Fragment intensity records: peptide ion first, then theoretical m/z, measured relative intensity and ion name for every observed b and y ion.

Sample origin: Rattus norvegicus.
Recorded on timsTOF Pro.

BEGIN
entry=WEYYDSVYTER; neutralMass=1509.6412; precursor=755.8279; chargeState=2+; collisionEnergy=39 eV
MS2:
316.1292/52 b2,
405.2092/33 y3,
479.1925/39 b3,
568.2726/24 y4,
667.3409/27 y5,
754.3730/63 y6,
757.2828/48 b5,
869.4000/100 y7,
1032.4633/38 y8,
1195.5266/29 y9,
1324.5692/28 y10
END

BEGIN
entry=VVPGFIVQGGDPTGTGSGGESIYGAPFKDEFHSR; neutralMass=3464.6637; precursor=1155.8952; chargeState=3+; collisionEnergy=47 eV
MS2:
296.1969/80 b3,
399.2099/89 y3,
613.3708/75 b6,
675.3209/82 y5,
840.4978/27 b8,
897.5193/62 b9,
954.5407/51 b10,
1199.0590/62 y23++,
1256.5724/55 y24++,
1285.0831/100 y25++,
1313.5939/83 y26++,
1377.6232/79 y27++,
1427.1573/62 y28++,
1453.6859/48 y12
END

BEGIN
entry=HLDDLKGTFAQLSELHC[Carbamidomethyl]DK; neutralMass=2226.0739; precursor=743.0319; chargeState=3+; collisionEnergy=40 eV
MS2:
251.1503/48 b2,
366.1772/27 b3,
422.1704/34 y3,
444.6976/100 y7++,
501.2397/62 y8++,
559.2293/57 y4,
594.2882/6 b5,
613.8118/54 b11++,
672.3134/56 y5,
674.3217/30 y11++,
801.3560/41 y6,
888.3880/16 y7,
903.4626/27 b16++,
983.4780/38 b17++,
988.9728/62 y17++,
1001.4720/25 y8,
1040.9915/41 b18++,
1045.5148/39 y18++,
1668.8591/6 b15
END

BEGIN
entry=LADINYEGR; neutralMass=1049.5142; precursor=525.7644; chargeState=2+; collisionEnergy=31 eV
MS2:
232.1404/11 y2,
300.1554/31 b3,
361.1830/37 y3,
524.2463/36 y4,
638.2892/100 y5,
690.3457/21 b6,
751.3734/65 y6,
866.4003/67 y7,
937.4374/37 y8
END

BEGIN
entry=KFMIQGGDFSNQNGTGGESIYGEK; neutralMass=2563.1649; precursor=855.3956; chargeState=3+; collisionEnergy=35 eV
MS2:
496.2402/46 y4,
520.2952/92 b4,
648.3538/65 b5,
762.3967/55 b7,
825.3989/100 y7,
844.3815/97 y16++,
939.4418/53 y9,
1353.6256/45 b12
END

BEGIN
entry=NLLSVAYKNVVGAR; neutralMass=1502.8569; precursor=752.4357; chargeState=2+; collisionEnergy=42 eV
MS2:
341.2183/100 b3,
428.2504/89 b4,
615.3573/78 y6,
743.4523/32 y7,
761.4192/12 b7,
906.5156/32 y8,
977.5527/28 y9,
1076.6211/12 y10,
1163.6531/86 y11,
1201.6940/24 b11,
1276.7372/12 y12
END

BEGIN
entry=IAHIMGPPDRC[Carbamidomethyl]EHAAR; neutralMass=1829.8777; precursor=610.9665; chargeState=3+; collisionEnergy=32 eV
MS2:
322.1874/94 b3,
435.2714/28 b4,
450.2169/68 y7++,
566.3119/36 b5,
604.7831/44 y10++,
623.3334/34 b6,
624.8024/46 b11++,
633.2938/39 y11++,
698.8141/55 y12++,
755.3561/100 y13++,
823.8856/31 y14++,
859.4041/37 y15++,
1111.5061/6 y9
END

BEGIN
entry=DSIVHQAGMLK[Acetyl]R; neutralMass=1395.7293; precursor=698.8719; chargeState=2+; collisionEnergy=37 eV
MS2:
316.1503/24 b3,
345.2245/22 y2,
415.2187/31 b4,
458.3085/24 y3,
552.2776/27 b5,
589.3490/22 y4,
646.3705/51 y5,
680.3362/20 b6,
717.4076/32 y6,
751.3734/20 b7,
808.3948/20 b8,
845.4662/64 y7,
982.5251/100 y8,
1052.5193/16 b10,
1081.5935/4 y9,
1222.6249/20 b11
END

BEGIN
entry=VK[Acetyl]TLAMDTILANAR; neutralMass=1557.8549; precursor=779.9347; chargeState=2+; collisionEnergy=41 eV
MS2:
246.1561/49 y2,
270.1812/86 b2,
360.1990/90 y3,
371.2289/66 b3,
431.2361/69 y4,
484.3130/38 b4,
544.3202/72 y5,
555.3501/63 b5,
657.4042/61 y6,
686.3906/9 b6,
758.4519/58 y7,
801.4175/49 b7,
873.4789/79 y8,
902.4652/79 b8,
1004.5193/100 y9,
1015.5493/26 b9,
1075.5564/63 y10,
1188.6405/32 y11,
1199.6704/39 b11,
1289.6882/64 y12
END

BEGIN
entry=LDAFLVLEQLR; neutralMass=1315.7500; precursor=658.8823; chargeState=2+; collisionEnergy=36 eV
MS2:
229.1183/26 b2,
288.2030/17 y2,
300.1554/44 b3,
416.2616/18 y3,
447.2238/39 b4,
545.3042/37 y4,
560.3079/10 b5,
658.3882/82 y5,
659.3763/23 b6,
757.4567/100 y6,
870.5407/40 y7,
901.5029/15 b8,
1017.6091/13 y8,
1088.6462/28 y9,
1142.6456/16 b10,
1203.6732/7 y10
END

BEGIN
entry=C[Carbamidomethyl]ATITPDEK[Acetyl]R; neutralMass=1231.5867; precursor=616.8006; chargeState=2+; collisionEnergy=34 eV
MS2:
232.0750/11 b2,
333.1227/38 b3,
345.2245/8 y2,
446.2068/13 b4,
474.2671/20 y3,
547.2545/14 b5,
589.2940/12 y4,
644.3073/16 b6,
686.3468/100 y5,
787.3945/97 y6,
888.3768/10 b8,
900.4785/24 y7,
1001.5262/25 y8,
1072.5634/8 y9
END

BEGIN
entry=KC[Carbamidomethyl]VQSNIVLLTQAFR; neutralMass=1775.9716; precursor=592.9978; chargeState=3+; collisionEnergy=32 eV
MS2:
521.2831/100 y4,
603.2919/26 b5,
622.3307/90 y5,
717.3348/87 b6,
735.4148/78 y6,
830.4189/10 b7,
848.4988/88 y7,
929.4873/40 b8,
947.5673/38 y8,
1042.5714/41 b9
END